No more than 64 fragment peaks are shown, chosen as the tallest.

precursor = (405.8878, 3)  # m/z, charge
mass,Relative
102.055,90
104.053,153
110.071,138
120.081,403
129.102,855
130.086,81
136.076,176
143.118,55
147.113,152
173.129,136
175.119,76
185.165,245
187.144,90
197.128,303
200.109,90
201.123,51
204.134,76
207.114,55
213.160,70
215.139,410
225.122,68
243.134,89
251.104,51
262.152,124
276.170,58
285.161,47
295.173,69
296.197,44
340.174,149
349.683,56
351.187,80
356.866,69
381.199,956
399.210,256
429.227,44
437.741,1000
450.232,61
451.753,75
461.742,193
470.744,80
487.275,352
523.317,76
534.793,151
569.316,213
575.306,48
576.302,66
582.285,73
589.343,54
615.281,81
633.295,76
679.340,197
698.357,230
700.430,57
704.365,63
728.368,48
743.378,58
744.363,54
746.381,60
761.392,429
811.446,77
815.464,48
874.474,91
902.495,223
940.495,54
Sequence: FKELEGIHSR (0.99)
Elemental formula: C54H86N16O16 | Precursor error: +0.7 ppm | Intensity explained: 34% | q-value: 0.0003 | Protein: Glycine--tRNA ligase (glyQS, F0RFH7) | Organism: Cellulophaga lytica | Observed mass: 1214.642 Da | Residues whose order the peaks leave open: none
What each peak is:
mz,ion
102.055,imm(E)
110.071,imm(H)
120.081,imm(F)
175.119,y1
200.109,y3++
262.152,y2
276.170,b2
285.161,y5++
349.683,y6++
356.866,y9+++
381.199,y3-H2O
399.210,y3
461.742,y8-H2O++
470.744,y8++
534.793,y9++
569.316,y5
698.357,y6
704.365,b6
811.446,y7
940.495,y8

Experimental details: Species listed for the study: Cellulophaga lytica and Pseudosulfitobacter pseudonitzschiae. Experimental condition: material: cells from agar colonies; medium: RMAR agar (1.2% agar). Proteins were subjected to digestion with trypsin. Note that the data were acquired on Orbitrap Exploris 480 with HCD fragmentation.